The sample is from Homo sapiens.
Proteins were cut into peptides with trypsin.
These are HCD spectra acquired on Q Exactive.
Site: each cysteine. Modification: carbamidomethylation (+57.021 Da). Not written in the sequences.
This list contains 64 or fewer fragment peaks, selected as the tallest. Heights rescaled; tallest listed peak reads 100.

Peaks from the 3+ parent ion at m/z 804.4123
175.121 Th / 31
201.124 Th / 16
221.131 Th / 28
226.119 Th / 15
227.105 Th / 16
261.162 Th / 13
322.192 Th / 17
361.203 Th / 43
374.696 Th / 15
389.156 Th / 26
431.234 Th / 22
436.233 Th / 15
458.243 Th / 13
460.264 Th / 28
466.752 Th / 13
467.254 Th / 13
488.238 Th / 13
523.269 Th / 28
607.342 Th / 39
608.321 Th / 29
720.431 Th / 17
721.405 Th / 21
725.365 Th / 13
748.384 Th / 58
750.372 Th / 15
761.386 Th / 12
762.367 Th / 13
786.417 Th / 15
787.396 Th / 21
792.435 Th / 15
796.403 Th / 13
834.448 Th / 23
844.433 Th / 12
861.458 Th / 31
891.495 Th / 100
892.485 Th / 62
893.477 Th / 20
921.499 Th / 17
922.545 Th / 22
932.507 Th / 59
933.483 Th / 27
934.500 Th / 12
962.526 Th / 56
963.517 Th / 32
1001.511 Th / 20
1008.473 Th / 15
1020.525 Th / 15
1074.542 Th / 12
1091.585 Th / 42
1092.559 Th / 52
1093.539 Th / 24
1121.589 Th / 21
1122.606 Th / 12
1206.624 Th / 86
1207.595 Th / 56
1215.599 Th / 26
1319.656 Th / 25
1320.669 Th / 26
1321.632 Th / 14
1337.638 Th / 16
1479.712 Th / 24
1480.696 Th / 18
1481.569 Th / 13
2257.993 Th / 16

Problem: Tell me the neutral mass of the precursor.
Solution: Multiplying (m/z − 1.00728) by 3 gives a neutral mass of 2410.215 Da.

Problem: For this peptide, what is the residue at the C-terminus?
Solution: The residue is arginine (R).

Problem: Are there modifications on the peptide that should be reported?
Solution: No modifications to list.

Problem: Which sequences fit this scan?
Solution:
- AHLNSPQLACLDEAGNLFVWR 99%

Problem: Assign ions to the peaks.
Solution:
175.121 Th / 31 [y1+]
201.124 Th / 16 [unknown]
221.131 Th / 28 [unknown]
226.119 Th / 15 [internal PQ]
227.105 Th / 16 [unknown]
261.162 Th / 13 [internal LF]
322.192 Th / 17 [b3+]
361.203 Th / 43 [y2+]
374.696 Th / 15 [b7++]
389.156 Th / 26 [internal CLD]
431.234 Th / 22 [b8++]
436.233 Th / 15 [b4+]
458.243 Th / 13 [b9-NH3++]
460.264 Th / 28 [y3+]
466.752 Th / 13 [b9++]
467.254 Th / 13 [b9++ isotope]
488.238 Th / 13 [unknown]
523.269 Th / 28 [b5+]
607.342 Th / 39 [y4+]
608.321 Th / 29 [unknown]
720.431 Th / 17 [y5+]
721.405 Th / 21 [unknown]
725.365 Th / 13 [b13++]
748.384 Th / 58 [b7+]
750.372 Th / 15 [unknown]
761.386 Th / 12 [unknown]
762.367 Th / 13 [unknown]
786.417 Th / 15 [unknown]
787.396 Th / 21 [unknown]
792.435 Th / 15 [unknown]
796.403 Th / 13 [unknown]
834.448 Th / 23 [y6+]
844.433 Th / 12 [b8-NH3+]
861.458 Th / 31 [b8+]
891.495 Th / 100 [y7+]
892.485 Th / 62 [unknown]
893.477 Th / 20 [unknown]
921.499 Th / 17 [unknown]
922.545 Th / 22 [unknown]
932.507 Th / 59 [b9+]
933.483 Th / 27 [unknown]
934.500 Th / 12 [unknown]
962.526 Th / 56 [y8+]
963.517 Th / 32 [unknown]
1001.511 Th / 20 [unknown]
1008.473 Th / 15 [unknown]
1020.525 Th / 15 [unknown]
1074.542 Th / 12 [y9-NH3+]
1091.585 Th / 42 [y9+]
1092.559 Th / 52 [b10+]
1093.539 Th / 24 [y19-NH3++]
1121.589 Th / 21 [unknown]
1122.606 Th / 12 [unknown]
1206.624 Th / 86 [y10+]
1207.595 Th / 56 [unknown]
1215.599 Th / 26 [unknown]
1319.656 Th / 25 [y11+]
1320.669 Th / 26 [b12+]
1321.632 Th / 14 [unknown]
1337.638 Th / 16 [unknown]
1479.712 Th / 24 [y12+]
1480.696 Th / 18 [unknown]
1481.569 Th / 13 [unknown]
2257.993 Th / 16 [unknown]

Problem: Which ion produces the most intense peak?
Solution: You are looking at y7+ at m/z 891.495, which corresponds to the last 7 residues (GNLFVWR), charge 1+.